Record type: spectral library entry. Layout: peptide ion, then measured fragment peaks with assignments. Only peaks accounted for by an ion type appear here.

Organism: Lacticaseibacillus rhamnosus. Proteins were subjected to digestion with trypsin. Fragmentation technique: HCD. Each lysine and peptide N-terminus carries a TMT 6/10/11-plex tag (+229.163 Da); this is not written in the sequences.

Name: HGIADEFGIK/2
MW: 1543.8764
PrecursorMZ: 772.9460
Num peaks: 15
110.071 23 Imm-H
230.170 100 tag ion
339.234 13 a1+
367.229 35 b1+
376.275 38 y1+
424.251 12 b2+
489.360 11 y2+
537.334 21 b3+
546.382 19 y3+
693.449 17 y4+
723.397 29 b5+
822.493 30 y5+
1008.557 18 y7+
1056.530 12 b8+
1178.655 31 y9+
Chance of being right: 99%

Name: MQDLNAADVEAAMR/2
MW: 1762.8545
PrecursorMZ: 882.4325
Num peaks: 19
175.119 50 y1+
230.170 79 tag ion
333.217 21 a1+
361.211 54 b1+
448.234 56 y4+
489.268 17 b2+
604.296 100 b3+
676.344 99 y6+
717.376 16 b4+
831.422 27 b5+
873.924 32 parent-NH3++
902.460 19 b6+
933.445 18 y9+
1088.523 90 b8+
1160.577 73 y11+
1187.594 19 b9+
1275.597 16 y12+
1316.636 16 b10+
1403.659 26 y13+
Chance of being right: 99%

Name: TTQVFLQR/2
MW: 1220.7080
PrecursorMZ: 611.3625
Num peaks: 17
120.081 45 Imm-F
158.093 11 y1-NH3+
175.119 98 y1+
230.170 64 tag ion
286.150 30 y2-NH3+
331.218 26 b1+
432.268 13 b2+
560.324 48 b3+
563.330 18 y4+
602.356 38 parent-H2O++
631.398 11 a4+
659.392 89 b4+
778.466 18 a5+
806.460 100 b5+
891.503 44 y7+
919.547 32 b6+
1047.596 26 b7+
Chance of being right: 99%